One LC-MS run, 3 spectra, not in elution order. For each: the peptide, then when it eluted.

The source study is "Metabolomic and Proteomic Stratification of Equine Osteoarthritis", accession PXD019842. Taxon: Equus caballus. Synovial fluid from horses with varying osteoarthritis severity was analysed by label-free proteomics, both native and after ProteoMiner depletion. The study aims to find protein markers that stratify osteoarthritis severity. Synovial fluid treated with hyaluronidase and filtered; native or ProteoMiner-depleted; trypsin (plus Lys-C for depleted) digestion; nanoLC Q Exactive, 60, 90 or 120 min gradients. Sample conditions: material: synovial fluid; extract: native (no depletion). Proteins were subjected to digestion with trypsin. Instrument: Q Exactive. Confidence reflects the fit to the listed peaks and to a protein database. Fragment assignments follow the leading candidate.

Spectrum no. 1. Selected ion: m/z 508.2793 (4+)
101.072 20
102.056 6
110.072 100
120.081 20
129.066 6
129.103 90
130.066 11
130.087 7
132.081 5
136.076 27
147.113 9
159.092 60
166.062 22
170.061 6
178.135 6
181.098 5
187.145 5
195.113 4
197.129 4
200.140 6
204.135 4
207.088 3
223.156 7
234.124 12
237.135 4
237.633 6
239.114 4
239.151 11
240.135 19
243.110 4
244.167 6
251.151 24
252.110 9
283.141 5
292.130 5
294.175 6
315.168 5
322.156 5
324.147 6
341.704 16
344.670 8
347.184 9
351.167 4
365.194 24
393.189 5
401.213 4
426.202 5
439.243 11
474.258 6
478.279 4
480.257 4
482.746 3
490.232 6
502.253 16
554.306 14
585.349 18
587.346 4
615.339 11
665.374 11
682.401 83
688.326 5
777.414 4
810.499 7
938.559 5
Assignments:
147.11  y1
244.17  y2
585.35  y5
682.40  y6
341.70  y6++
810.50  y7
938.56  y8
251.15  b2
365.19  b3
478.28  b4
615.34  b5
401.21  b6++
482.75  b7++
129.10  y1-H2O
130.09  y1-NH3
665.37  y6-NH3
347.18  b3-H2O
223.16  a2
587.35  a5
252.11  int. HN
283.14  int. PGQ
292.13  int. YQ
324.15  int. HW
439.24  int. PGQR
502.25  int. HNLH
101.07  imm. Q
110.07  imm. H
136.08  imm. Y
159.09  imm. W
Leading candidate: IHNLHWYQQKPGQRPK
Assignment confidence: 0.99
RT (min): 28.7

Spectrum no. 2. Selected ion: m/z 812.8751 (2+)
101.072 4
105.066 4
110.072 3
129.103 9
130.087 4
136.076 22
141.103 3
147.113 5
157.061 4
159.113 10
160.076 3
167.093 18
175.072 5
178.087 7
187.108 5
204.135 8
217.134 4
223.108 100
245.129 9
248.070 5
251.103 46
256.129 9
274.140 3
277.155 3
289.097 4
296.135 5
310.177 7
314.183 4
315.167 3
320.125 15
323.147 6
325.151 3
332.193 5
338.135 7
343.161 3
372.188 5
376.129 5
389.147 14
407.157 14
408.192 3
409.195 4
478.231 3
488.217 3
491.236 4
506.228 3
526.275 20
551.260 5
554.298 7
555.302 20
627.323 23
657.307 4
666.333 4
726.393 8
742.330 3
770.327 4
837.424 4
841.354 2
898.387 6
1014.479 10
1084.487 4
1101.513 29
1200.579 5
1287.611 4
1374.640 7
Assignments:
147.11  y1
204.14  y2
332.19  y3
526.28  y4
627.32  y5
726.39  y6
1014.48  y8
1101.51  y9
551.26  y9++
1200.58  y10
1287.61  y11
1374.64  y12
251.10  b2
338.14  b3
129.10  y1-H2O
130.09  y1-NH3
187.11  y2-NH3
314.18  y3-H2O
315.17  y3-NH3
837.42  y7-NH3
1084.49  y9-NH3
320.13  b3-H2O
407.16  b4-H2O
506.23  b5-H2O
223.11  a2
157.06  int. SS-H2O
175.07  int. SS
248.07  int. SC(cam)
256.13  int. SSV-H2O
274.14  int. SSV
289.10  int. C(cam)Q
296.14  int. TH(cam)
323.15  int. H(cam)Q
376.13  int. SC(cam)Q
101.07  imm. Q
110.07  imm. H
136.08  imm. Y
Leading candidate: SYSSVSC(cam)QVTH(cam)QGK
Assignment confidence: 0.90
RT (min): 20.6

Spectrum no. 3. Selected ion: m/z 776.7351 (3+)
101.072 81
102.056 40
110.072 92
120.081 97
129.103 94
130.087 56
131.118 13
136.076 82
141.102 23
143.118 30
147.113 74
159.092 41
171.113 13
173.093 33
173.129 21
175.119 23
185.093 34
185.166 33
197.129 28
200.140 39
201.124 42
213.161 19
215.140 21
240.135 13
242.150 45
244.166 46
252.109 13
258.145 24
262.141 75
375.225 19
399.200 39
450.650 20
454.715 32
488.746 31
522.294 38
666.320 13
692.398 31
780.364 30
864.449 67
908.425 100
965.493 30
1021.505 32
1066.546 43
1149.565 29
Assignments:
147.11  y1
262.14  y2
375.23  y3
522.29  y4
692.40  y6
864.45  y8
965.49  y9
1066.55  y10
213.16  b2
666.32  b6
780.36  b7
908.43  b8
454.72  b8++
1021.51  b9
1149.57  b10
129.10  y1-H2O
130.09  y1-NH3
185.17  a2
143.12  int. GL-CO
171.11  int. GL
197.13  int. LT-H2O
215.14  int. LT
242.15  int. QL
252.11  int. NH
101.07  imm. Q
110.07  imm. H
120.08  imm. F
Leading candidate: VLNHSDNQLQLTTGN(deam)GLFIDK
Assignment confidence: 0.95
RT (min): 38.6